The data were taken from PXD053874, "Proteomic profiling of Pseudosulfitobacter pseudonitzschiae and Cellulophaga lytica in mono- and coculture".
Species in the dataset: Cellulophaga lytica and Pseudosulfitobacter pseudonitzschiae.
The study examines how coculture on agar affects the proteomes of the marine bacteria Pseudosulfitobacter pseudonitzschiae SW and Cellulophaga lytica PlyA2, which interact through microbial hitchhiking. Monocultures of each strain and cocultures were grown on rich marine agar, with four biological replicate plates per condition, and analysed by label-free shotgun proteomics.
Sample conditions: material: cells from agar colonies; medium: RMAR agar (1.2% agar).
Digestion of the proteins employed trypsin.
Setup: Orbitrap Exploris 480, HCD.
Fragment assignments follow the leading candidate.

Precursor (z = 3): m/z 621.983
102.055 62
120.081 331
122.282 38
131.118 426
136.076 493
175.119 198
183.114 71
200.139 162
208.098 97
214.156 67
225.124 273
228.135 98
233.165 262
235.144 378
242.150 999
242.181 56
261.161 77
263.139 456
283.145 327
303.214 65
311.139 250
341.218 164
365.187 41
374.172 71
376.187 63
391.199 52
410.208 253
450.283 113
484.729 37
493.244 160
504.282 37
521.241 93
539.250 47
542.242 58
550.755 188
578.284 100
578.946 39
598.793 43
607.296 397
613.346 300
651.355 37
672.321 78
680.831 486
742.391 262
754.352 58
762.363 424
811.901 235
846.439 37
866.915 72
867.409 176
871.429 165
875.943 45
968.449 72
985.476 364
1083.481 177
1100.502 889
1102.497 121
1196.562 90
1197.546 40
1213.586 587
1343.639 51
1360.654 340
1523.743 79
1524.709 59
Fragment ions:
| m/z | ion |
|---|---|
| 175.12 | y1 +R |
| 303.21 | y2 +K |
| 450.28 | y3 +F |
| 613.35 | y4 +Y |
| 742.39 | y5 +E |
| 871.43 | y6 +E |
| 985.48 | y7 +N |
| 493.24 | y7^2+ |
| 1100.50 | y8 +D |
| 550.76 | y8^2+ |
| 1213.59 | y9 +I |
| 607.30 | y9^2+ |
| 1360.65 | y10 +F |
| 680.83 | y10^2+ |
| 762.36 | y11^2+ +Y |
| 811.90 | y12^2+ +V |
| 242.15 | b2 +IQ |
| 341.22 | b3 +V |
| 504.28 | b4 +Y |
| 651.36 | b5 +F |
| 968.45 | y7-NH3 |
| 484.73 | y7-NH3^2+ |
| 1083.48 | y8-NH3 |
| 542.24 | y8-NH3^2+ |
| 1196.56 | y9-NH3 |
| 1343.64 | y10-NH3 |
| 672.32 | y10-NH3^2+ |
| 866.92 | y13-H2O^2+ |
| 867.41 | y13-NH3^2+ |
| 225.12 | b2-NH3 |
| 214.16 | a2 |
| 200.14 | internal QV-CO |
| 228.14 | internal QV |
| 233.17 | internal FI-CO |
| 235.14 | internal VY-CO |
| 261.16 | internal FI |
| 263.14 | internal VY |
| 283.15 | internal YF-CO |
| 311.14 | internal YF |
| 376.19 | internal FID |
| 391.20 | internal QVY |
| 410.21 | internal VYF |
| 539.25 | internal YFID |
| 102.06 | immonium E |
| 120.08 | immonium F |
| 136.08 | immonium Y |
Call: IQVYFIDNEEYFKR
ID confidence: near certain
Modifications: none; Theoretical neutral mass: 1862.9203 Da; Cleavages seen: 12 of 13; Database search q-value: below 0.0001; Species: Cellulophaga lytica; Neutral mass: 1862.927 Da